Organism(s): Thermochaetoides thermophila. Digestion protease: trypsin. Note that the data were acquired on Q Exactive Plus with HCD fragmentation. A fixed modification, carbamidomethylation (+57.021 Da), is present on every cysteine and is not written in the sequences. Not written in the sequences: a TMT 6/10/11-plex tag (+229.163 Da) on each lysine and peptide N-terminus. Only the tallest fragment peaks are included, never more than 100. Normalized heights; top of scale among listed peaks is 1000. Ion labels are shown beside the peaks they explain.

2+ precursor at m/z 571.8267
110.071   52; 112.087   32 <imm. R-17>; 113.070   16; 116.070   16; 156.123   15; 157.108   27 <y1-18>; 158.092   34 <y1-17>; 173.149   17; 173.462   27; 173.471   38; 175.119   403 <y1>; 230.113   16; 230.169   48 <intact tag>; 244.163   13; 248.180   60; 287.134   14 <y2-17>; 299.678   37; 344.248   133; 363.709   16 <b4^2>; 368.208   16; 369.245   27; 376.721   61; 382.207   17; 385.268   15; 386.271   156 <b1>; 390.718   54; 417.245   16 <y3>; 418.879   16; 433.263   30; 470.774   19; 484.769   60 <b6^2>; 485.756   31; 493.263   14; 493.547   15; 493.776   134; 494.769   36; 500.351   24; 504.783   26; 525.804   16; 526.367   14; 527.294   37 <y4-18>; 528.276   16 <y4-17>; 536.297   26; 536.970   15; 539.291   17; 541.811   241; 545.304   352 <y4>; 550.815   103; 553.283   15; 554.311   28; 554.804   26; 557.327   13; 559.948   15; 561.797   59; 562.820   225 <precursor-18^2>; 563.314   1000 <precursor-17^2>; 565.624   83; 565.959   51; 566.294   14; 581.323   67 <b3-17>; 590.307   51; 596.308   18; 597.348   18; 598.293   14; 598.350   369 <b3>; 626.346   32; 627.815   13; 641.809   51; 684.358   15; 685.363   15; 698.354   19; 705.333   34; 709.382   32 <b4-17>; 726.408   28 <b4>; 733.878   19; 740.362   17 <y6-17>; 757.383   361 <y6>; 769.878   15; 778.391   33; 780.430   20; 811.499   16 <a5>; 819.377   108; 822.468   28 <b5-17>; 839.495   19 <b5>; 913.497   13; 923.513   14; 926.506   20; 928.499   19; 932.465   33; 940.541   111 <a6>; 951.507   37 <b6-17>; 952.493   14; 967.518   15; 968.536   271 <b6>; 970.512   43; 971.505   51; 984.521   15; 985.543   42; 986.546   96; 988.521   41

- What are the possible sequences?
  {"RPDQLER": "good"}

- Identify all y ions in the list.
  y1, y3, y4 and y6.

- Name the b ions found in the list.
  b1, b3, b4, b5 and b6.

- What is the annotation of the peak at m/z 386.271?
  m/z 386.271 is assigned as b1, that is, the first residue (R), charge 1+.